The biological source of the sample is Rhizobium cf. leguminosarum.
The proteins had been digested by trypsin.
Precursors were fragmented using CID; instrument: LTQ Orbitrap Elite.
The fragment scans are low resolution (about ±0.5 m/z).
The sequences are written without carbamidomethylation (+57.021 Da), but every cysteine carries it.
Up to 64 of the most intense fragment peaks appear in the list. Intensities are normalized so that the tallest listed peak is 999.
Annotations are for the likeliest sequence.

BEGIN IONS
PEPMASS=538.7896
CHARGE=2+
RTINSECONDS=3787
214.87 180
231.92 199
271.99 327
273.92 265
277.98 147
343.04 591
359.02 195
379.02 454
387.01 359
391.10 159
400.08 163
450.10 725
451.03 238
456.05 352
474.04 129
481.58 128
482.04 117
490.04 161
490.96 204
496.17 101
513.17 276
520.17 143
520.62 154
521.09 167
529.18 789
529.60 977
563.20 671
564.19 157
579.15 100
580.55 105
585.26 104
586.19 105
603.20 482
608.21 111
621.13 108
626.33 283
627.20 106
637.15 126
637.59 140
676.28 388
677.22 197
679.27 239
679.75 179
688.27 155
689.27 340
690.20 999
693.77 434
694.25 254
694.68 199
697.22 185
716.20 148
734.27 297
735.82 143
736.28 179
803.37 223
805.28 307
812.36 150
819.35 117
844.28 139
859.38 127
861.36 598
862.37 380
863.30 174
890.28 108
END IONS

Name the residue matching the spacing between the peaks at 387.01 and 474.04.
It works out to 87.03, which fits serine (S) (residue mass 87.03).

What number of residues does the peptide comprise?
10 residues long.

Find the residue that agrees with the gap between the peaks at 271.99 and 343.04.
The peaks are 71.05 apart, matching alanine (A) with residue mass 71.04.

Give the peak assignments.
271.99,y2+ +PR
343.04,y3+ +A
456.05,y4+ +L
603.20,y5+ +F
690.20,y6+ +S
803.37,y7+ +I
273.92,b3+ +SDA
387.01,b4+ +I
474.04,b5+ +S
621.13,b6+ +F
734.27,b7+ +L
805.28,b8+ +A
586.19,y5-NH3+
716.20,b7-H2O+
359.02,a4+
529.60,p-H2O++

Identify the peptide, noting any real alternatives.
SDAISFLAPR, 0.99